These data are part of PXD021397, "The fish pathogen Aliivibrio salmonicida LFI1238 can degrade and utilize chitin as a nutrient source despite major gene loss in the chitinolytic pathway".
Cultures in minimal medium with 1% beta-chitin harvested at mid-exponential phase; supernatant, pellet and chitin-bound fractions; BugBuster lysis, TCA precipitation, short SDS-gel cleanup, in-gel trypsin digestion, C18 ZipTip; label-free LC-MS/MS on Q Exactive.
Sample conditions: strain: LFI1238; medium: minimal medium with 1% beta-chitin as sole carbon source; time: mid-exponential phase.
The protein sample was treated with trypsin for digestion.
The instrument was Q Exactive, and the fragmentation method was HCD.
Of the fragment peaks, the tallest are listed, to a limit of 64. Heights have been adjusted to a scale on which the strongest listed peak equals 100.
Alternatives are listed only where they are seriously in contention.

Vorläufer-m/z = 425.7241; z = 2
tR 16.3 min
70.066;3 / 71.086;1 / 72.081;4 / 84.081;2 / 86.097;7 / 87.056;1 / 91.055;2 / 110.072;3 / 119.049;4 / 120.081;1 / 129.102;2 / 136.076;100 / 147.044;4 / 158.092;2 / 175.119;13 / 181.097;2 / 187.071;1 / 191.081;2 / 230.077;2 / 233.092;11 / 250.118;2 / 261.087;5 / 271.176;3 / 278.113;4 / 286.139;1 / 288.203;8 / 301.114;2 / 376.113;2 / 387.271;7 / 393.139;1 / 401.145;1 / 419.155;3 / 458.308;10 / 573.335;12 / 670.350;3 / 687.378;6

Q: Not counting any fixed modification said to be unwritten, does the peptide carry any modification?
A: Nope.

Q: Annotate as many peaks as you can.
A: 175.119 (y1+ +R) | 288.203 (y2+ +L) | 387.271 (y3+ +V) | 458.308 (y4+ +A) | 573.335 (y5+ +D) | 687.378 (y6+ +N) | 278.113 (b2+ +YN) | 393.139 (b3+ +D) | 158.092 (y1-NH3+) | 271.176 (y2-NH3+) | 670.350 (y6-NH3+) | 261.087 (b2-NH3+) | 376.113 (b3-NH3+) | 250.118 (a2+) | 187.071 (internal DA) | 230.077 (internal ND) | 286.139 (internal DAV) | 301.114 (internal NDA) | 72.081 (Imm-V) | 86.097 (Imm-L/I) | 87.056 (Imm-N) | 136.076 (Imm-Y)

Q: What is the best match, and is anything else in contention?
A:
  YNDAVLR	secure, 99%

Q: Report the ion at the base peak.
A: It is Imm-Y at m/z 136.076: the immonium ion of tyrosine.

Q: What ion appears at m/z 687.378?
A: The peak at m/z 687.378 is y6+: the last 6 residues (NDAVLR), charge 1+.

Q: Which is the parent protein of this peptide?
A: Small ribosomal subunit protein bS6 (rpsF, B6EMP6), residues 80 to 86.